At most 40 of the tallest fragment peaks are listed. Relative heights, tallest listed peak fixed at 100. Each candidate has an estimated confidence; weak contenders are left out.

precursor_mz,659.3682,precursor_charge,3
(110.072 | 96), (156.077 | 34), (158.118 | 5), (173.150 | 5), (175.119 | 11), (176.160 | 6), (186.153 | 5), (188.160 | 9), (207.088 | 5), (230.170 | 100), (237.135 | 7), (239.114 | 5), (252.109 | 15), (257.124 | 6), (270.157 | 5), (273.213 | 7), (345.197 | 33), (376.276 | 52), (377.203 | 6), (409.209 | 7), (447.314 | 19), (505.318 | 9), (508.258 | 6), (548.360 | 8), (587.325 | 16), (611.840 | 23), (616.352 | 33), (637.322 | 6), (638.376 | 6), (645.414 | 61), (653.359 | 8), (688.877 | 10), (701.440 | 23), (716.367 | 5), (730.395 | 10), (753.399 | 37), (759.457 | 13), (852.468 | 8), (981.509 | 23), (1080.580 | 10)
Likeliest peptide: [TMT6plex]-DPPVDVEVHNPTAK[TMT6plex] (0.99)
Formula: C82[13C]8H144N20[15N]2O27
Theoretical neutral mass: 1975.0780 Da
Error: +2.4 ppm
Explained intensity: 68%
Bonds covered: 11 of 13
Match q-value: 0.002
Taxon: Mus musculus
Observed mass: 1975.083 Da
Specificity: one end was not made by the enzyme
Order not fixed by the main ion series: P2-V4
Explained peaks: 376.28 [y1+], 447.31 [y2+], 548.36 [y3+], 645.41 [y4+], 759.46 [y5+], 345.20 [b1+], 638.38 [b4+], 753.40 [b5+], 852.47 [b6+], 981.51 [b7+], 1080.58 [b8+], 653.36 [precursor-H2O+++], 237.14 [internal VH], 252.11 [internal HN], 409.21 [internal PPVD], 637.32 [internal PPVDVE], 110.07 [Imm-H], 230.17 [whole tag]

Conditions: This one is from Mus musculus. Enzyme: trypsin. Run on Q Exactive, fragmented with HCD.